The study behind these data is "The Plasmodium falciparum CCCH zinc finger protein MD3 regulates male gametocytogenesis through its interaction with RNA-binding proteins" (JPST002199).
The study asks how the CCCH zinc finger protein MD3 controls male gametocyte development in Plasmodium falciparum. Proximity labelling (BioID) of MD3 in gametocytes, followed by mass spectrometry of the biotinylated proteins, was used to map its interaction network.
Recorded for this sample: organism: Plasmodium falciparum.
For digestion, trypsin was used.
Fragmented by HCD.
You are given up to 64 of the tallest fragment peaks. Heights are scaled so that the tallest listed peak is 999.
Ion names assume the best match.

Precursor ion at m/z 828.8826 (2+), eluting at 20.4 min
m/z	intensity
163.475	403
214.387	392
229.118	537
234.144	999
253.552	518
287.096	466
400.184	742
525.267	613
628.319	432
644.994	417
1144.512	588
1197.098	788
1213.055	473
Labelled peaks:
234.144: y2
525.267: y4
1144.512: y9
229.118: b2
400.184: b4
Possible sequences:
* LDGNINNNNYYQSK, good, 90%
Chemical formula: C70H105N21O26
Error: -2.0 ppm
Intensity explained: 47%
Cleavages seen: 5 of 13
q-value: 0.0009
Neutral mass: 1655.751 Da